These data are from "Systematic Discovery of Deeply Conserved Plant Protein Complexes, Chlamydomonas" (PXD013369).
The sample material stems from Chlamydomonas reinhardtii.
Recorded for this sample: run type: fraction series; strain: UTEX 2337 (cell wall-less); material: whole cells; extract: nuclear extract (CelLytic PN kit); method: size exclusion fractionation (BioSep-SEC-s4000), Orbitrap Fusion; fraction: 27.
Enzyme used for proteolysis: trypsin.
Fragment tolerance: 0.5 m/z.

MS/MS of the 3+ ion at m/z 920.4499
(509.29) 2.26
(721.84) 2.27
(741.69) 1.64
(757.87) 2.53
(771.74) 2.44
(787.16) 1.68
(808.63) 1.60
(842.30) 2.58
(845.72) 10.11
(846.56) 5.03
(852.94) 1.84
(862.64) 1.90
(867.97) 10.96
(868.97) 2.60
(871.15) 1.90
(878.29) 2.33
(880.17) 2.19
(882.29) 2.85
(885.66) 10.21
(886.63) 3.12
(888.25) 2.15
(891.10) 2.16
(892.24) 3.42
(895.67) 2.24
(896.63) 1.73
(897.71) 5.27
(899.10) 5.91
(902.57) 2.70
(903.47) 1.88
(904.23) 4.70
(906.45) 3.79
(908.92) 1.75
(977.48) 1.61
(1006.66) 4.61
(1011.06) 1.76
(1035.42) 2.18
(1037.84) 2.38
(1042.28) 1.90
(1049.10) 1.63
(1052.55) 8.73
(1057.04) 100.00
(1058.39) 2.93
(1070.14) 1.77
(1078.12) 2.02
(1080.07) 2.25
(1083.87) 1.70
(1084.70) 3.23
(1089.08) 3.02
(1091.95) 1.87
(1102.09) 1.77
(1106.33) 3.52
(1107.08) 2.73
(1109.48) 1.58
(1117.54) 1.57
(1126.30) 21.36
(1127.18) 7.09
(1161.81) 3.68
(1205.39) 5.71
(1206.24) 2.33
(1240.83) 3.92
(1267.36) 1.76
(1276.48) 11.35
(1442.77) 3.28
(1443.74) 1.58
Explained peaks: 721.84 -> y15(2+) | 845.72 -> b10 or y29-NH3(3+) | 885.66 -> b22-H2O(2+) | 1006.66 -> y22(2+) | 1126.30 -> y25(2+) | 1161.81 -> y26(2+) | 1240.83 -> y28(2+) | 1276.48 -> y29(2+) | 1442.77 -> y15 | 1443.74 -> y15 iso1
Peptide: HAAASAPAAPAASTAAPGTASGPPHNHGSAR
How sure: very likely
Other contenders: -
PTMs: none
Elemental formula: C115H179N41O39
Calculated monoisotopic mass: 2758.3284 Da
Bonds covered: 6 of 30
Protein match: Rhodanese domain-containing protein (CHLRE_17g719522v5, A0A2K3CQ73)
Taxon: Chlamydomonas reinhardtii
Order taken from the database: H1-A2, A4-S5, P7-A9, P10-A16, P17-R31